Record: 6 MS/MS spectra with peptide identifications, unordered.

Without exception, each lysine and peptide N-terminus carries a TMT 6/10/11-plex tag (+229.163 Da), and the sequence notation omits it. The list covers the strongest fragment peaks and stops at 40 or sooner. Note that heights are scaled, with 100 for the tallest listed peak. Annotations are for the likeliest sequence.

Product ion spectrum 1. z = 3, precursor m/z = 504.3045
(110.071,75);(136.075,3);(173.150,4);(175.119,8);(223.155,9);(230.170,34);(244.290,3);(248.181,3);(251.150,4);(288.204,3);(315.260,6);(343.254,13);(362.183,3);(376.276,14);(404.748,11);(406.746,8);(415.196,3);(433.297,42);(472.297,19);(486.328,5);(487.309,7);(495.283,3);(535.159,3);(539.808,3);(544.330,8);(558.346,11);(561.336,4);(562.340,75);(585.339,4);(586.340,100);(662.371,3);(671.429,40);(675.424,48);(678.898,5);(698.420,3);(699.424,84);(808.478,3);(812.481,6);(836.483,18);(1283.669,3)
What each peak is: y1 +K = 376.276, y2 +G = 433.297, y3 +E = 562.340, y4 +I = 675.424, y5 +H = 812.481, y5^2 = 406.746, b1 +I = 343.254, b2 +E = 472.297, b3 +N = 586.340, b4 +I = 699.424, b5 +H = 836.483, b7^2 +IE = 539.808, y3-18 = 544.330, a1 = 315.260, a3 = 558.346, a4 = 671.429, IH-28 internal = 223.155, IH internal = 251.150, immonium H = 110.071, cleaved tag = 230.170
Proposed peptide: IENIHIEGK, 0.99
Modifications: only the fixed ones
Elemental formula: C62[13C]8H117N15[15N]2O19
Cleavages seen: 8 of 8
Neutral mass: 1509.892 Da

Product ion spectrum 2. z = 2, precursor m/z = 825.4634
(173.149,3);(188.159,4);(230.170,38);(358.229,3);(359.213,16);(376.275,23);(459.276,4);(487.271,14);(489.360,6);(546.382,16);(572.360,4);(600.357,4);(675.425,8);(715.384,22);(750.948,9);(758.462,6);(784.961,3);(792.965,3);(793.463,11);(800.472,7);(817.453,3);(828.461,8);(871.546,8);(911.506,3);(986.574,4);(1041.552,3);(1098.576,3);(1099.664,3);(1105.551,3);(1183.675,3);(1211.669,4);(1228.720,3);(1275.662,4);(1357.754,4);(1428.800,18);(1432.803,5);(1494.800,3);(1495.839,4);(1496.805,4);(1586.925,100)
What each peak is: y1 +K = 376.275, y2 +I = 489.360, y3 +G = 546.382, y4 +E = 675.425, b1 +E = 359.213, b2 +Q = 487.271, b3 +I = 600.357, b4 +D = 715.384, b5 +I = 828.461, y5-64 = 758.462, y6-64 = 871.546, y7-64 = 986.574, b6-64 = 911.506, a2 = 459.276, a3 = 572.360, a5 = 800.472, precursor-64^2 = 793.463, cleaved tag = 230.170
Proposed peptide: EQIDIM[+15.9949]EGIK, 0.99
Modifications: oxidation on M6
Elemental formula: C66[13C]8H126N14[15N]2O23S
Cleavages seen: 9 of 9
Neutral mass: 1648.912 Da

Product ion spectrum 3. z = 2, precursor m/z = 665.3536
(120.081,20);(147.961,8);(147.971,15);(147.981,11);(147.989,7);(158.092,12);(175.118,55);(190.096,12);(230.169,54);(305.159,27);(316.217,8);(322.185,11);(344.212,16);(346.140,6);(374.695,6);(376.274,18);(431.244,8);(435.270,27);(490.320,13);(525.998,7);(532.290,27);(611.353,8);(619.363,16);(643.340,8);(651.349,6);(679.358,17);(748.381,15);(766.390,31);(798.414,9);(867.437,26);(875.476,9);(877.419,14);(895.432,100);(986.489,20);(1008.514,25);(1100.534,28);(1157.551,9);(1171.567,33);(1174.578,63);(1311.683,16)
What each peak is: y1 +R = 175.118, y2 +F = 322.185, y3 +I = 435.270, y5 +SE = 651.349, y6 +F = 798.414, y8 +ST = 986.489, b1 +N = 344.212, b2 +S = 431.244, b3 +T = 532.290, b4 +F = 679.358, b5 +S = 766.390, b6 +E = 895.432, b7 +I = 1008.514, y1-17 = 158.092, y2-17 = 305.159, b5-18 = 748.381, b6-18 = 877.419, a1 = 316.217, a6 = 867.437, immonium F = 120.081, cleaved tag = 230.169
Proposed peptide: NSTFSEIFR, 0.99
Modifications: only the fixed ones
Elemental formula: C57[13C]4H93N14[15N]O18
Cleavages seen: 8 of 8
Neutral mass: 1328.693 Da

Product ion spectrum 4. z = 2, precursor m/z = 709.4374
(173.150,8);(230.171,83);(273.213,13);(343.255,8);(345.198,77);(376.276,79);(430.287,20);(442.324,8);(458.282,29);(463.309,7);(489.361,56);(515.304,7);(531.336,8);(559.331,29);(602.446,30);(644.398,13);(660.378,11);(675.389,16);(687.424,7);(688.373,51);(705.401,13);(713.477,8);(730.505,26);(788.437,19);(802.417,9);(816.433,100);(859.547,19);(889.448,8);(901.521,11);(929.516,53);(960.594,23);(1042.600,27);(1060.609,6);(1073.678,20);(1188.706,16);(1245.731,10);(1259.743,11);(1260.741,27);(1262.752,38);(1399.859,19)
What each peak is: y1 +K = 376.276, y2 +L = 489.361, y3 +I = 602.446, y4 +Q = 730.505, y5 +E = 859.547, y6 +T = 960.594, y7 +L = 1073.678, b1 +D = 345.198, b2 +L = 458.282, b3 +T = 559.331, b4 +E = 688.373, b5 +Q = 816.433, b6 +I = 929.516, b7 +L = 1042.600, y4-17 = 713.477, a2 = 430.287, a3 = 531.336, a4 = 660.378, a5 = 788.437, a6 = 901.521, cleaved tag = 230.171
Proposed peptide: DLTEQILK, 0.99
Modifications: only the fixed ones
Elemental formula: C58[13C]8H114N12[15N]2O19
Cleavages seen: 7 of 7
Neutral mass: 1416.860 Da

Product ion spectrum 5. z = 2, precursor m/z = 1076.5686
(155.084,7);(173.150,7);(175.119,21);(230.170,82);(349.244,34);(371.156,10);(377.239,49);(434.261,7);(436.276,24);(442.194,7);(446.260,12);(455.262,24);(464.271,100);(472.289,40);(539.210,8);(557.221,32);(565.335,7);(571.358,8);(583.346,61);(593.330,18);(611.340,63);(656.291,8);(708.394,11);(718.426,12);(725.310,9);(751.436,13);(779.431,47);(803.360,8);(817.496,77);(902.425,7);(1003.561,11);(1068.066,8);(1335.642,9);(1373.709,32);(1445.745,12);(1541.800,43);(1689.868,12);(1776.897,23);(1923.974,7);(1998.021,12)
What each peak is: y1 +R = 175.119, y4 +PSL = 472.289, y5 +V = 571.358, y6 +F = 718.426, y7 +V = 817.496, y9 +AD = 1003.561, y13 = 1373.709, y15 +PA = 1541.800, b1 +F = 377.239, b2 +S = 464.271, b3 +F = 611.340, b4 +P = 708.394, b5 +A = 779.431, b11 = 1335.642, y4-17 = 455.262, b2-18 = 446.260, b3-18 = 593.330, a1 = 349.244, a2 = 436.276, a3 = 583.346, a5 = 751.436, precursor-17^2 = 1068.066, PGSE internal = 371.156, PGSEA internal = 442.194, PGSEAD internal = 557.221, cleaved tag = 230.170
Proposed peptide: FSFPAPGSEADVFVPSLR, 0.99
Modifications: only the fixed ones
Elemental formula: C98[13C]4H151N22[15N]O28
Cleavages seen: 11 of 17
Neutral mass: 2151.123 Da

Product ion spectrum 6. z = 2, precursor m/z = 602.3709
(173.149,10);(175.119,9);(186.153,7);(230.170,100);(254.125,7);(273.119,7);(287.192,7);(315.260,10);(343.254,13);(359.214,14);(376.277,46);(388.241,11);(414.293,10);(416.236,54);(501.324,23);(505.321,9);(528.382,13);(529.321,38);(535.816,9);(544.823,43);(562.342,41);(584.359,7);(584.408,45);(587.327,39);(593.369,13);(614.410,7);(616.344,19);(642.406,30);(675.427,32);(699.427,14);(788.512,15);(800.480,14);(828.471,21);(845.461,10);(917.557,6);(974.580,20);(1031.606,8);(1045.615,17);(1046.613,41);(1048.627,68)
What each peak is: y1 +K = 376.277, y2 +E = 505.321, y3 +G = 562.342, y4 +L = 675.427, y5 +I = 788.512, y6 +E = 917.557, b1 +G = 287.192, b2 +E = 416.236, b3 +I = 529.321, b4 +L = 642.406, b5 +G = 699.427, b6 +E = 828.471, a2 = 388.241, a3 = 501.324, a4 = 614.410, a6 = 800.480, precursor-18^2 = 593.369, cleaved tag = 230.170
Proposed peptide: GEILGEK, 0.99
Modifications: only the fixed ones
Elemental formula: C48[13C]8H96N10[15N]2O16
Cleavages seen: 6 of 6
Neutral mass: 1202.727 Da

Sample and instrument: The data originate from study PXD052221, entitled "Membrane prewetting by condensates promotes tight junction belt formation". Taxon: Canis lupus familiaris. The digestion used trypsin. MS/MS acquired on Orbitrap Fusion Lumos.